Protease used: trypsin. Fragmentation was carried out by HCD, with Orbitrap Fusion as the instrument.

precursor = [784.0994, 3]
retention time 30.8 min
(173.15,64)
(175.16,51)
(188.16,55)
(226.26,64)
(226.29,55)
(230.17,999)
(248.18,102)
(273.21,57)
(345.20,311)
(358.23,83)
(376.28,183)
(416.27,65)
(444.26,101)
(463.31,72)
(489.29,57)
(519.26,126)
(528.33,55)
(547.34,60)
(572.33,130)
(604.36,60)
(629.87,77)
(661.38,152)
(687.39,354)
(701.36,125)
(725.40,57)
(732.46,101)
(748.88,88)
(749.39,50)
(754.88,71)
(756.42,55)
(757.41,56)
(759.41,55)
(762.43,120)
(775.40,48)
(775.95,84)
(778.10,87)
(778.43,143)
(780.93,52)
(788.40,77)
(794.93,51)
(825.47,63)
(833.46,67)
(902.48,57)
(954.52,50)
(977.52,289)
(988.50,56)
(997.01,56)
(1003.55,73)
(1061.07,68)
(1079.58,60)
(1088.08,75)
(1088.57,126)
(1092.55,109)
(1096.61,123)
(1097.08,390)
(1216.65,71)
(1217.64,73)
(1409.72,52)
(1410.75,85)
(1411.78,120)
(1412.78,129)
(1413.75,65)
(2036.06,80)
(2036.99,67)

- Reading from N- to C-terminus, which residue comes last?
  Lysine (K).

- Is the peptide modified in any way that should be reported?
  Yes, record a TMT 6/10/11-plex tag on the N-terminus, a TMT 6/10/11-plex tag on K7, deamidation on N8 and a TMT 6/10/11-plex tag on K17.

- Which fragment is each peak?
  376.28  y(1)
547.34  y(3)
604.36  y(4)
661.38  y(5)
762.43  y(6)
833.46  y(7)
977.52  y(9)
1092.55  y(10)
725.40  y(11)^2
825.47  y(13)^2
1003.55  y(16)^2
345.20  b(1)
444.26  b(2)
572.33  b(3)
701.36  b(4)
788.40  b(5)
629.87  b(7)^2
687.39  b(8)^2
759.41  b(10)^2
794.93  b(11)^2
902.48  b(14)^2
1412.78  b(9)-H2O
1413.75  b(9)-NH3
416.27  a(2)
778.10  prec-H2O^3
778.43  prec-NH3^3
230.17  cleaved tag

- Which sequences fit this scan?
  - [+229.1629]-DVQESLK[+229.1629]N[+0.9840]GSATGGGNK[+229.1629] 0.99

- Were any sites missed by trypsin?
  After K7; 1 in total.

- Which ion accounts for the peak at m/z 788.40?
  m/z 788.40 represents b(5), namely the first 5 residues (DVQES), charge 1+.

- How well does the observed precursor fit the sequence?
  The computed m/z is 784.0988; the error is therefore +0.8 ppm.